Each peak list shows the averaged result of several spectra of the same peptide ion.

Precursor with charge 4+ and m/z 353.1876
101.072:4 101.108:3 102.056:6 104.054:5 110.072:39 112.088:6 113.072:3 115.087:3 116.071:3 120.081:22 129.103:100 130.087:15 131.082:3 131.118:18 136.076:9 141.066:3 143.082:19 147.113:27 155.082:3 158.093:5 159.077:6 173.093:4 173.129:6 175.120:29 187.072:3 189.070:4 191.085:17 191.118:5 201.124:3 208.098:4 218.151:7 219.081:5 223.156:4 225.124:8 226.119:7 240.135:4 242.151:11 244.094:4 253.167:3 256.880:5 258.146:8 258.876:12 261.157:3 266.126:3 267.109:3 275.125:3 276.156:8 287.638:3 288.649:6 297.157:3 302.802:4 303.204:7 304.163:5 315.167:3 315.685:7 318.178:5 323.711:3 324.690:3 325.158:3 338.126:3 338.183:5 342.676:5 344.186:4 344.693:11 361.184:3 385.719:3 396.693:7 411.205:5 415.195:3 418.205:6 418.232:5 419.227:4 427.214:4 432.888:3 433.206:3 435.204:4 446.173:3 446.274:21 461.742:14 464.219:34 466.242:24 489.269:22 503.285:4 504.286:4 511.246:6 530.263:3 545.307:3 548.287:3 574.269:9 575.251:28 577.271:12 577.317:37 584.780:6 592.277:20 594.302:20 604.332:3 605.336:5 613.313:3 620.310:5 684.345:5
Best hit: IKFAEHHQTGNK
P(correct): 99%
Other candidates: nothing close
Mods: none
Molecular formula: C62H96N20O18
Bonds covered: 9 of 11
Source protein: Glutamine--tRNA ligase (glnS, P00962)
Protein positions: 194-205
Ions assigned:
imm. Q	101.07
imm. K	101.11
imm. E	102.06
imm. H	110.07
imm. F	120.08
y1-18	129.10
y1-17	130.09
y2^2	131.08
y1	147.11
y2	261.16
y3	318.18
y6^2	342.68
y7^2	411.21
y4	419.23
y11^3	432.89
y9^2	511.25
y5-17	530.26
y10^2	584.78
y6	684.35

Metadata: Origin (species): Escherichia coli. Ion dissociation was performed by HCD.